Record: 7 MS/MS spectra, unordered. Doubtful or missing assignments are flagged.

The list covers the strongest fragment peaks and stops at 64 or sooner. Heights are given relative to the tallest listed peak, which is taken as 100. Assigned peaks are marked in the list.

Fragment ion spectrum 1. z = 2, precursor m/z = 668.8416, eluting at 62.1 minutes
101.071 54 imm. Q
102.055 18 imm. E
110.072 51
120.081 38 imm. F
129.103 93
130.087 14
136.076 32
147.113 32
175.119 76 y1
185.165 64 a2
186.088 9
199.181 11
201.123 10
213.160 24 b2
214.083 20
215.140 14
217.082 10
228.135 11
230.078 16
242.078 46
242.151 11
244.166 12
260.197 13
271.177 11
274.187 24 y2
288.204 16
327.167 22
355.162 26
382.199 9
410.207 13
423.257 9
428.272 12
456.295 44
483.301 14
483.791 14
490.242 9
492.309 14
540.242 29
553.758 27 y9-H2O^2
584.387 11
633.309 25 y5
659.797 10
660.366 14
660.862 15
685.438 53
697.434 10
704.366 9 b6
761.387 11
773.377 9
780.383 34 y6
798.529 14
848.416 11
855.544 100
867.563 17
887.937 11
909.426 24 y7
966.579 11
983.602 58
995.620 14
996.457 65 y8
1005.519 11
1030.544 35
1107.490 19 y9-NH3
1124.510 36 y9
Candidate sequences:
- VLQSEFC[Propionamide]NAVR	fair, 70%

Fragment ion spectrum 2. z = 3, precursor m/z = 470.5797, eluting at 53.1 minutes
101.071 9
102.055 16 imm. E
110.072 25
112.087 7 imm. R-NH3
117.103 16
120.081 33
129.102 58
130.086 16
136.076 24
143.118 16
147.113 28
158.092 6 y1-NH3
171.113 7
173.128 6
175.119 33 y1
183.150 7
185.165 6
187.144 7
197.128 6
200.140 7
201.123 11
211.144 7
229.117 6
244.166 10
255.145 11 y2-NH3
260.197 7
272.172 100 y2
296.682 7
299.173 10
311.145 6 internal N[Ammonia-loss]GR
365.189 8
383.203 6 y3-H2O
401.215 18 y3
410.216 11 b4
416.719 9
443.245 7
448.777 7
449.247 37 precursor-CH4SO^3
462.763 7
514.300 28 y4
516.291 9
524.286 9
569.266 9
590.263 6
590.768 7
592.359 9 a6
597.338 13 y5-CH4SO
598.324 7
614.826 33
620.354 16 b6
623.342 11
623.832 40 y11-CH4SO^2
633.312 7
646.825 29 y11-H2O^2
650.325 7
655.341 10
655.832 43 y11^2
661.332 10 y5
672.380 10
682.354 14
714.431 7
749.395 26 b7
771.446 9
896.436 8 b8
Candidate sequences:
- VN[Ammonia-loss]GRPLEM[Oxidation]IEPR	fair, 70%

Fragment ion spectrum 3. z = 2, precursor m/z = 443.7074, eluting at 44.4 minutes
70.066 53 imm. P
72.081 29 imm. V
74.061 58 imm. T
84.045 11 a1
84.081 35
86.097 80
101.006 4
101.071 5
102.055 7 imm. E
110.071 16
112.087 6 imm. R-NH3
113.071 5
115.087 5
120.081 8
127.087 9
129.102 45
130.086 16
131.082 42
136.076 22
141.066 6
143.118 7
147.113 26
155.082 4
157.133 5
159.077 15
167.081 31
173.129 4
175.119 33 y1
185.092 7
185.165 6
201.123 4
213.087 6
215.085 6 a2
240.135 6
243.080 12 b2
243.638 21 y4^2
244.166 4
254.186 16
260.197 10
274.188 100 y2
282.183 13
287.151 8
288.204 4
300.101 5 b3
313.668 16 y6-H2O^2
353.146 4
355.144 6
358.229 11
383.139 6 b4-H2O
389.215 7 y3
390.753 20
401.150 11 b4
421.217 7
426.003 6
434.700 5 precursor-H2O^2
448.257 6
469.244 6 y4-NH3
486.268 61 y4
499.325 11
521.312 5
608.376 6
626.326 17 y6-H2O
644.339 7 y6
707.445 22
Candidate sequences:
- [Glu->pyro-Glu]-EMGTPDVR	fair, 65%

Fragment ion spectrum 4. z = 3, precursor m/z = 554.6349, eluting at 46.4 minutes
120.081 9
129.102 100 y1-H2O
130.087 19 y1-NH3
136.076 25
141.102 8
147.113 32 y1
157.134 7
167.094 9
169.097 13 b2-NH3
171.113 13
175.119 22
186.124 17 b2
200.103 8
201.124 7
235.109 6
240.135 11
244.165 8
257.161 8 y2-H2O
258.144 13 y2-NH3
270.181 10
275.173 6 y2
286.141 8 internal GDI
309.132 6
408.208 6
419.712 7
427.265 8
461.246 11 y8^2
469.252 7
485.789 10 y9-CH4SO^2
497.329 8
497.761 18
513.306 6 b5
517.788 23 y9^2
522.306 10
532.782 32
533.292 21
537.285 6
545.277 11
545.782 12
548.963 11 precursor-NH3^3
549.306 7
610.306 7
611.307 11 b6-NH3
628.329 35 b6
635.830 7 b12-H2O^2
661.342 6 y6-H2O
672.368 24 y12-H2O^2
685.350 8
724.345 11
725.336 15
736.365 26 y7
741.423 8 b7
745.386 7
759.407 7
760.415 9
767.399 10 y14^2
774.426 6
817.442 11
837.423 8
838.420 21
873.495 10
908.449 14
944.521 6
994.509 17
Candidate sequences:
- KGDIVDIK[Carbamidomethyl]GM[Oxidation]GTVQK	fair, 70%

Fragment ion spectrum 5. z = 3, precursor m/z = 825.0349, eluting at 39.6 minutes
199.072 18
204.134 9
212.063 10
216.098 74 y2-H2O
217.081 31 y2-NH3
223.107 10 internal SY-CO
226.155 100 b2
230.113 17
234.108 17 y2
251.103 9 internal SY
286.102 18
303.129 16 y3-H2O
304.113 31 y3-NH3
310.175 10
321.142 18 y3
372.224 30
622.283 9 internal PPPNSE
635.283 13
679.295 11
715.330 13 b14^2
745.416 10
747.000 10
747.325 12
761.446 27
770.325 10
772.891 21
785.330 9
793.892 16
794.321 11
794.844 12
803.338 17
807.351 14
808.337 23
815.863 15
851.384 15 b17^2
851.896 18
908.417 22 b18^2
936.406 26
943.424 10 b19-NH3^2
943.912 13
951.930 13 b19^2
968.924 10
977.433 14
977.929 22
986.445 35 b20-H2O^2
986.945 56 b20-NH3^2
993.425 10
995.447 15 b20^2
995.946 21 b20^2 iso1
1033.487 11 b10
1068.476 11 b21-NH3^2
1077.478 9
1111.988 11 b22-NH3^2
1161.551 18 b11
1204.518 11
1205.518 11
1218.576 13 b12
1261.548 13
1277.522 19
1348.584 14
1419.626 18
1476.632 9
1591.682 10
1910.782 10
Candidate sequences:
- PKPPPNSEGEQGPNGSQNSSYSQS	good, 90%
Matched intensity: 50%
Backbone bonds with an ion: 11 of 23

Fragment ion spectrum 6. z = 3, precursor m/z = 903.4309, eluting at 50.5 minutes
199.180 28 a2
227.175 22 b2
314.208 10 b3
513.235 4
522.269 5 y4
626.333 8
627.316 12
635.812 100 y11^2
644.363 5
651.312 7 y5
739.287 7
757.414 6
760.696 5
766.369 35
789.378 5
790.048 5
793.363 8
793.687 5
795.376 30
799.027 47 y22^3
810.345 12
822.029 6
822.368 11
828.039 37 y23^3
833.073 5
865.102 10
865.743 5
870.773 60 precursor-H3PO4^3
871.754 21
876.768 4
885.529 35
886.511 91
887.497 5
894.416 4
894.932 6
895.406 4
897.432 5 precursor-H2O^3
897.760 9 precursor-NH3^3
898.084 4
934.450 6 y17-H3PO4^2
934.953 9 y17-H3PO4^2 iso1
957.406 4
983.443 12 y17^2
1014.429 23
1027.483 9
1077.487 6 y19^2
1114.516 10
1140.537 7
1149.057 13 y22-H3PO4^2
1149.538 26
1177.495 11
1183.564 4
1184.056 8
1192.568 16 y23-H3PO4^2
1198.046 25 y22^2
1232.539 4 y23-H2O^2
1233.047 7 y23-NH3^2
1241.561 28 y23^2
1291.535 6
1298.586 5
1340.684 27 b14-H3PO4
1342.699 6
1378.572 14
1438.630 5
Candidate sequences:
- IISPGSSTPSSTRS[Phospho]PPPGRDESYPR	fair, 70%
- IISPGSSTPSS[Phospho]TRSPPPGRDESYPR	speculative, 5%

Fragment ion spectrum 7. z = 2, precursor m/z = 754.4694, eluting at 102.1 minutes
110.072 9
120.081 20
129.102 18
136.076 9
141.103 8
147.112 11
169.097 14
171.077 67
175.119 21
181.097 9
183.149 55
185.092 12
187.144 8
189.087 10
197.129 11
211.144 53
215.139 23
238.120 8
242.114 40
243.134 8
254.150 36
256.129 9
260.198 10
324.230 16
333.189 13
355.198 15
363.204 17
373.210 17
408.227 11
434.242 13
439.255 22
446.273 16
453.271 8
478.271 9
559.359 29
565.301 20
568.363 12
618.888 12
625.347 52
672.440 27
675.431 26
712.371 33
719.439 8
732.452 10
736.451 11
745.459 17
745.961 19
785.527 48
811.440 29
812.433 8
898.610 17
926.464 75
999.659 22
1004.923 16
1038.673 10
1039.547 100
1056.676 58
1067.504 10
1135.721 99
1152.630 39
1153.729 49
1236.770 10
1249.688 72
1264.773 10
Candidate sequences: unidentified

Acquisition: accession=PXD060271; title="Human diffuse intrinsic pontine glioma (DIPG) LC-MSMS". The biological material was derived from Homo sapiens. The digestion used trypsin. Fragmentation: HCD; instrument: Q Exactive HF.